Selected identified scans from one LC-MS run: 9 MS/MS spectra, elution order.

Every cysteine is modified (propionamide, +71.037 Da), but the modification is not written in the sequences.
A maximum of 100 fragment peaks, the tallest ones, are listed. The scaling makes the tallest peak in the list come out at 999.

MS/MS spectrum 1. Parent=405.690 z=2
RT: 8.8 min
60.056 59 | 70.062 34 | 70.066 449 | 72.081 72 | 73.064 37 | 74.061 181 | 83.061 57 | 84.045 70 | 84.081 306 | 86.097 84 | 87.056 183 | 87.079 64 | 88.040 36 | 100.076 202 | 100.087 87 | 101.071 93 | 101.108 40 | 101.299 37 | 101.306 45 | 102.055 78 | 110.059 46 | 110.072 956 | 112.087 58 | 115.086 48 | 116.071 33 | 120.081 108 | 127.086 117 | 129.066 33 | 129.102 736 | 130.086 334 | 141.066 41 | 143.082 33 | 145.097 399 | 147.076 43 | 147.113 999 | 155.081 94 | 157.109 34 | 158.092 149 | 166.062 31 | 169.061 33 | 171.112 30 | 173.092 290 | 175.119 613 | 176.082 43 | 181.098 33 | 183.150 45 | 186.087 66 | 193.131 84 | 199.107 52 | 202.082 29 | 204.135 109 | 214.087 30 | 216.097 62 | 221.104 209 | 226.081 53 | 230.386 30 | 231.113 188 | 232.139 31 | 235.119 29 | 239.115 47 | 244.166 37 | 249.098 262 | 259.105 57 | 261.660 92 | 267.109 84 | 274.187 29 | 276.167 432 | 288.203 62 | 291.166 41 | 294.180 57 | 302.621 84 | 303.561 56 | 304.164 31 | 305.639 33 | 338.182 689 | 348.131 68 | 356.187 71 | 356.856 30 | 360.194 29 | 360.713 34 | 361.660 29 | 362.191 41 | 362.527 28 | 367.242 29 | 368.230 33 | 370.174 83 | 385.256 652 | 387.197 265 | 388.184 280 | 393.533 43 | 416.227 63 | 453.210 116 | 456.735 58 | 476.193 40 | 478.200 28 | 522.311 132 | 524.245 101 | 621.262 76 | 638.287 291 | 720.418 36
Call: ATNADYR (prob. 0.99)
Backbone bonds with an ion: 6 of 6; Precursor neutral mass: 809.365 Da
Peak labels: 74.06 imm T; 87.06 imm N; 88.04 imm D; 112.09 imm R-NH3; 145.10 a2+; 155.08 b2-H2O+; 157.11 y1-H2O+; 158.09 y1-NH3+; 173.09 b2+; 175.12 y1+; 338.18 y2+; 361.66 y6-NH3++; 370.17 y6++; 453.21 y3+; 524.25 y4+; 621.26 y5-NH3+; 638.29 y5+

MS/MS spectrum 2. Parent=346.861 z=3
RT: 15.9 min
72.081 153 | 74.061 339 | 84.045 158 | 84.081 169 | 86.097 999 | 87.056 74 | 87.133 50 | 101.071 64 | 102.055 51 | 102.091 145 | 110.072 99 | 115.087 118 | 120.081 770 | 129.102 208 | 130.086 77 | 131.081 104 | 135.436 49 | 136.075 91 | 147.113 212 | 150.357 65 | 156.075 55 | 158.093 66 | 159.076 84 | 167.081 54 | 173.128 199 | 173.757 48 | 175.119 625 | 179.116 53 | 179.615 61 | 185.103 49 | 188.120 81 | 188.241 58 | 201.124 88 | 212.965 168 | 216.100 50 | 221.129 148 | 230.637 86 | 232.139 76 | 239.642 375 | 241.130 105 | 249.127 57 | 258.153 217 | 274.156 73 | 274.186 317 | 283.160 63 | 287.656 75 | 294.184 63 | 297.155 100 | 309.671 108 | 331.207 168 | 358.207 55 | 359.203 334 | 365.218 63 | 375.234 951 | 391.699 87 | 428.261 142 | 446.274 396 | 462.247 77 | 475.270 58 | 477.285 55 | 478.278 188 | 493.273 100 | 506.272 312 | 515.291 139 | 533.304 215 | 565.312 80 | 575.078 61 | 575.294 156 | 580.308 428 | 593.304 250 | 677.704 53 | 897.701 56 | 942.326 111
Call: TRTFSATVR (prob. 0.99)
Backbone bonds with an ion: 7 of 8; Precursor neutral mass: 1037.561 Da
Peak labels: 72.08 imm V; 74.06 a1+; 120.08 imm F; 131.08 int SA-CO; 158.09 y1-NH3+; 159.08 int SA; 173.13 int TV-CO; 175.12 y1+; 179.12 y3-H2O++; 188.12 y3++; 201.12 int TV; 241.13 b2-NH3+; 258.15 b2+; 274.19 y2+; 297.16 b5++; 331.21 a3+; 358.21 y3-NH3+; 359.20 b3+; 375.23 y3+; 428.26 y4-H2O+; 446.27 y4+; 478.28 a4+; 506.27 b4+; 515.29 y5-H2O+; 533.30 y5+; 565.31 a5+; 575.29 b5-H2O+; 593.30 b5+

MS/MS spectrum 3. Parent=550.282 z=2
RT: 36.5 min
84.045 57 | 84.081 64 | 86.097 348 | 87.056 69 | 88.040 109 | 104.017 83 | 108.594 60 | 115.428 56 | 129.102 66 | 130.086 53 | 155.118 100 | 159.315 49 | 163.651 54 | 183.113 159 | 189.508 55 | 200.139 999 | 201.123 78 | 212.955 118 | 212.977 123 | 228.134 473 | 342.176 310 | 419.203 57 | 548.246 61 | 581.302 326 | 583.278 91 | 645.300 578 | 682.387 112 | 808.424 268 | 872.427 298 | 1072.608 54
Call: NINLPEM[+15.9949]PR (prob. 0.99)
Backbone bonds with an ion: 5 of 8; Precursor neutral mass: 1098.549 Da
Peak labels: 84.05 imm E-H2O; 86.10 imm L/I; 87.06 a1+; 200.14 a2+; 228.13 b2+; 342.18 b3+; 419.20 y3+; 548.25 y4+; 581.30 y5-CH4SO+; 645.30 y5+; 808.42 y7-CH4SO+; 872.43 y7+

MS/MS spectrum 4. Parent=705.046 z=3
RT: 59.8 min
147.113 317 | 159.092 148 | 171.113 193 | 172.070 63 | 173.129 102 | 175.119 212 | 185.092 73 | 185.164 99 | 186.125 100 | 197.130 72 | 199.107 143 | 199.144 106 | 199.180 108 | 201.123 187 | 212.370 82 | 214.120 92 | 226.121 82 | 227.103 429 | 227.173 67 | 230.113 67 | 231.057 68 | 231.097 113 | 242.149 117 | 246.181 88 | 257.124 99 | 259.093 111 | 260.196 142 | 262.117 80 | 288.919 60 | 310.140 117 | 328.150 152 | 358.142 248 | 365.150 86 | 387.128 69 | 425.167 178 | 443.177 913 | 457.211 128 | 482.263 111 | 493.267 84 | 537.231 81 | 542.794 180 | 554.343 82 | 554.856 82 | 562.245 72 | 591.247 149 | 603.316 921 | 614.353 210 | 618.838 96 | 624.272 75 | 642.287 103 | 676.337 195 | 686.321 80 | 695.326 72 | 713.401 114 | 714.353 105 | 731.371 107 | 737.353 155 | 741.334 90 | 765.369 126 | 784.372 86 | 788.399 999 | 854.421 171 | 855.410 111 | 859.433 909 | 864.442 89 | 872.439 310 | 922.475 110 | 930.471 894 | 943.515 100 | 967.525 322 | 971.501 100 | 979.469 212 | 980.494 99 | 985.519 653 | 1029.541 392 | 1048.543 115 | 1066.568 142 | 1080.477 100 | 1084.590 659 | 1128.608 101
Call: EEISKGDILVVAAGQPEMVK (prob. 0.99)
Backbone bonds with an ion: 11 of 19; Precursor neutral mass: 2112.116 Da
Peak labels: 147.11 y1+; 171.11 int VA; 173.13 int IS-CO; 186.13 int KG; 199.11 int PE-CO; 199.14 int VV; 201.12 int IS; 226.12 int QP; 227.10 int PE; 231.10 a2+; 242.15 int VAA; 246.18 y2+; 257.12 int AGQ; 259.09 b2+; 358.14 int PEM; 457.21 int PEMV; 493.27 b9++; 542.79 b10++; 603.32 y5+; 714.35 y6-NH3+; 731.37 y6+; 741.33 b7-H2O+; 788.40 y7+; 854.42 b8-H2O+; 855.41 b8-NH3+; 859.43 y8+; 872.44 b8+; 930.47 y9+; 985.52 b9+; 1029.54 y10+; 1066.57 b10-H2O+; 1084.59 b10+; 1128.61 y11+

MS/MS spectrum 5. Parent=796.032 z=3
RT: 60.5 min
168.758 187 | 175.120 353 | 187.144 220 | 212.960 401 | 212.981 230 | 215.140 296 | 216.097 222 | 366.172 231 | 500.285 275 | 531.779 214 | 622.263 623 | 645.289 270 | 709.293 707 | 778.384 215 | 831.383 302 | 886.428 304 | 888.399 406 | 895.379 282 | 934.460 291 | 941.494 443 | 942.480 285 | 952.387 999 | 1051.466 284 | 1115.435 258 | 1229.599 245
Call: LTESPCALVASQYGWSGNM[+15.9949]ER (prob. 0.90)
Backbone bonds with an ion: 7 of 20; Precursor neutral mass: 2385.074 Da
Peak labels: 175.12 y1+; 187.14 a2+; 215.14 b2+; 216.10 int SQ; 622.26 y5+; 709.29 y6+; 886.43 b8+; 888.40 y8-CH4SO+; 895.38 y7+; 952.39 y8+; 1051.47 y9-CH4SO+

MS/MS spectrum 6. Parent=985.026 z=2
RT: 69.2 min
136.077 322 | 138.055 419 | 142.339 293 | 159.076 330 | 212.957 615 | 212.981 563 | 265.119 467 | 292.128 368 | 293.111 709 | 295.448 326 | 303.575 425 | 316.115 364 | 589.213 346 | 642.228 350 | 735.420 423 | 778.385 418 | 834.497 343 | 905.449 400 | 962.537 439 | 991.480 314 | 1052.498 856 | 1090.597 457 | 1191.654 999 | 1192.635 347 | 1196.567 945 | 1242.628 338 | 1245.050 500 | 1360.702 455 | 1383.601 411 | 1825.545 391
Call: EYITSALTQQVSSSTLIK (prob. 0.90)
Backbone bonds with an ion: 6 of 17; Precursor neutral mass: 1968.037 Da
Peak labels: 136.08 imm Y; 265.12 a2+; 293.11 b2+; 735.42 y7+; 778.39 b7+; 834.50 y8+; 962.54 y9+; 1090.60 y10+; 1191.65 y11+

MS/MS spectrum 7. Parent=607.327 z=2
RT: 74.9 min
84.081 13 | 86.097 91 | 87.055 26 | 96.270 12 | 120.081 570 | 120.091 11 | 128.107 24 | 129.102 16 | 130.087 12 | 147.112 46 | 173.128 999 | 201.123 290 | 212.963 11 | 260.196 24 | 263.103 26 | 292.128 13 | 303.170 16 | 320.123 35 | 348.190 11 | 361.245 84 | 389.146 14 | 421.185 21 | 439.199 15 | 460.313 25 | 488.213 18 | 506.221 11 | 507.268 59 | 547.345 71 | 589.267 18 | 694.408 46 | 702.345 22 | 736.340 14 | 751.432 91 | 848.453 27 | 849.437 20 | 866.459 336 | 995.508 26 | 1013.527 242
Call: ISFKYEGEIK (prob. 0.90)
Backbone bonds with an ion: 4 of 9; Precursor neutral mass: 1212.639 Da
Peak labels: 84.08 imm K-NH3; 86.10 imm L/I; 120.08 imm F; 129.10 y1-H2O+; 130.09 y1-NH3+; 147.11 y1+; 173.13 a2+; 201.12 b2+; 260.20 y2+; 348.19 b3+; 507.27 y8++; 848.45 y7-H2O+; 849.44 y7-NH3+; 866.46 y7+; 995.51 y8-H2O+; 1013.53 y8+

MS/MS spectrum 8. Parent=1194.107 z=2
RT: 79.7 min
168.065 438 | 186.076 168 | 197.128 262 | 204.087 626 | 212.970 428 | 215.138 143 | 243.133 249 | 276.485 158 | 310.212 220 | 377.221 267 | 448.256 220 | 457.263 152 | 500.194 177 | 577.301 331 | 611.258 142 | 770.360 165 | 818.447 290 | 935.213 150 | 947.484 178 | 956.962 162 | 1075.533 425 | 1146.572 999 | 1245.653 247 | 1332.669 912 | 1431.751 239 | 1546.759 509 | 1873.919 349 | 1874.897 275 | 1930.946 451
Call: ITLEGPTEDVSVAQEQIEAMVK (prob. 0.99)
Backbone bonds with an ion: 14 of 21; Precursor neutral mass: 2386.199 Da
Peak labels: 197.13 b2-H2O+; 215.14 b2+; 243.13 int LE; 310.21 b3-H2O+; 377.22 y3+; 448.26 y4+; 457.26 b4+; 577.30 y5+; 818.45 y7+; 947.48 y8+; 956.96 y18-H2O++; 1075.53 y9+; 1146.57 y10+; 1245.65 y11+; 1332.67 y12+; 1431.75 y13+; 1546.76 y14+; 1873.92 y17+; 1930.95 y18+

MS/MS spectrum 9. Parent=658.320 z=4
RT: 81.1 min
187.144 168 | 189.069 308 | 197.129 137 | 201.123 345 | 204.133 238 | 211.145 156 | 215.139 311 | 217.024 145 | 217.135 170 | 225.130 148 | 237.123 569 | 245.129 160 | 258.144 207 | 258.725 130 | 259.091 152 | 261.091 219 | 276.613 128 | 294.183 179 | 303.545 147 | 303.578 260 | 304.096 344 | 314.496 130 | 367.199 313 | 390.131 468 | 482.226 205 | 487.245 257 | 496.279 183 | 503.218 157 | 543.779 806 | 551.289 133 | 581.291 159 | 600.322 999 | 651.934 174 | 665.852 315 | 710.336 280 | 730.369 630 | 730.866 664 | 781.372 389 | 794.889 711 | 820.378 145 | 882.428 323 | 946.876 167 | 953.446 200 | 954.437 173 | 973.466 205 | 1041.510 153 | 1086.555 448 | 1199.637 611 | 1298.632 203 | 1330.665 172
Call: GMDLSGIYPPVTTPFTATAEVDYGK (prob. 0.90)
Backbone bonds with an ion: 11 of 24; Precursor neutral mass: 2629.251 Da
Peak labels: 189.07 b2+; 204.13 y2+; 258.14 int LSG; 294.18 int PPV; 304.10 b3+; 367.20 y3+; 482.23 y4+; 496.28 int PPVTT; 581.29 y5+; 710.34 y6+; 781.37 y7+; 882.43 y8+; 953.45 y9+; 1298.63 y12+

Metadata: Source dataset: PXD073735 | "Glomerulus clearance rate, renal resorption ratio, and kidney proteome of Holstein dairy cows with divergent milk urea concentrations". Organism(s): Bos taurus. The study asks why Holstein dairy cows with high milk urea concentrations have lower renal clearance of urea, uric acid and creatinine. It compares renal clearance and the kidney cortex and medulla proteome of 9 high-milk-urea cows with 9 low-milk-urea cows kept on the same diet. Recorded for this sample: strain: German Holstein; material: kidney cortex and medulla; medium: total mixed ration, 15% crude protein. Digest: trypsin. The instrument used was Q Exactive HF.